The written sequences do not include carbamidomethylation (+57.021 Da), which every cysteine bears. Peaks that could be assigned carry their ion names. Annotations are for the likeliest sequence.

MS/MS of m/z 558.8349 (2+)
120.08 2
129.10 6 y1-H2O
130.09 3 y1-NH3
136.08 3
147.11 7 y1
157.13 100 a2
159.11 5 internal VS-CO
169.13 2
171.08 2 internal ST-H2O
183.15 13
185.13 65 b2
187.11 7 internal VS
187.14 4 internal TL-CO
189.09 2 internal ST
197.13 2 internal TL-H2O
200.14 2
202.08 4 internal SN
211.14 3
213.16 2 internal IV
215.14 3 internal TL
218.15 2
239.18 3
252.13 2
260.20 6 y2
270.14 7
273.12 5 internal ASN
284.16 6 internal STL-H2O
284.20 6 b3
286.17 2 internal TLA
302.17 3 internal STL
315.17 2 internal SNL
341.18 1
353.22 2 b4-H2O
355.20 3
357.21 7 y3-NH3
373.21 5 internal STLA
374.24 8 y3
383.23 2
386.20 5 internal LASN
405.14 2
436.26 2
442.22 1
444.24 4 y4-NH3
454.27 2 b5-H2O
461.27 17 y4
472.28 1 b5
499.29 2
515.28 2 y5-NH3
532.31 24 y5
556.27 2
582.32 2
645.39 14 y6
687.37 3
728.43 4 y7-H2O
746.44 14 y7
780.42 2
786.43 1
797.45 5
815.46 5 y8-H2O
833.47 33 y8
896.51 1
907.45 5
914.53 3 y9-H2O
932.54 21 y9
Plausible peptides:
1. AIVSTLASNLK (99%)
Modifications: none | Molecular formula: C49H89N13O16 | Monoisotopic mass: 1115.6550 Da | Mass error: +0.2 ppm | Explained intensity: 85% | Stretches of unproven order: A1-I2

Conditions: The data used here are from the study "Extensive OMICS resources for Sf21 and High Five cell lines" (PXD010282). Species listed for the study: Spodoptera frugiperda and Trichoplusia ni. Sample conditions: strain: Sf21; material: cells; extract: tryptic peptides, high pH reversed-phase prefractionated; method: MaxQuant Andromeda peak list, HCD FTMS. Proteolytic enzyme: trypsin. Fragments with a clear isotope pattern were recalculated as singly charged ions.